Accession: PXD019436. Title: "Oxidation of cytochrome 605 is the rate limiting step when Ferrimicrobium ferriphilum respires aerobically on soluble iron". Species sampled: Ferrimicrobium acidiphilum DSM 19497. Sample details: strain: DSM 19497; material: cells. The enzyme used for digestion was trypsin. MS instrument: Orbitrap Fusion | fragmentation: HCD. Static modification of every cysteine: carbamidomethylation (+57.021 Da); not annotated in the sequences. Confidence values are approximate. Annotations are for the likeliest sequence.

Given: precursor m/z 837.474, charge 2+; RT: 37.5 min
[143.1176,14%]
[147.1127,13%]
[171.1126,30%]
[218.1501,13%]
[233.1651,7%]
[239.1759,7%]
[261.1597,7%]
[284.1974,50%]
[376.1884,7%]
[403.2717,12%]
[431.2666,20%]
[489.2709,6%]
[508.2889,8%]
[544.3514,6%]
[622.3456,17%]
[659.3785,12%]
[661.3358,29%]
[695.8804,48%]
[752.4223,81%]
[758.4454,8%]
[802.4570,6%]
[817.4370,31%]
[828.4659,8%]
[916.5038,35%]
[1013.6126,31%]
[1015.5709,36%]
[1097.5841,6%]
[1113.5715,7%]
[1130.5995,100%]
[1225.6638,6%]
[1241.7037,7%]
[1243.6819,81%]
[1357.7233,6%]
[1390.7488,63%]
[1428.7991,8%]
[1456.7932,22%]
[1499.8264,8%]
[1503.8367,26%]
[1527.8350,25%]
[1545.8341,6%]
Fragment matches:
y1 +K: 147.11
y2 +A: 218.15
y7: 661.34
y8 +R: 817.44
y9 +V: 916.50
y10 +V: 1015.57
y10²⁺: 508.29
y11 +D: 1130.60
y12 +L: 1243.68
y12²⁺: 622.35
y13 +F: 1390.75
y13²⁺: 695.88
y14 +L: 1503.84
y14²⁺: 752.42
b2 +AV: 171.11
b3 +L: 284.20
b4 +F: 431.27
b5 +L: 544.35
b6 +D: 659.38
b7 +V: 758.45
b9 +VR: 1013.61
b11 +PM: 1241.70
b14 +SGA: 1456.79
b15 +A: 1527.84
y11-NH3: 1113.57
y12-H2O: 1225.66
a2: 143.12
a4: 403.27
a14: 1428.80
parent-H2O²⁺: 828.47
LF-CO internal: 233.17
LF internal: 261.16
FLD internal: 376.19
LFLD internal: 489.27
Matches:
- AVLFLDVVRPMSGAAK [99%]
Calculated mass: 1672.9334 Da | Share of listed intensity explained: 96% | Cleavages seen: 11 of 15 | Protein match: Aspartyl/asparaginyl beta-hydroxylase (FEAC_21390, A0A0D8FS92) | Residues: 220-235 | Neutral mass: 1672.933 Da | Order not fixed by the main ion series: A1-V2, P10-M11, S12-A14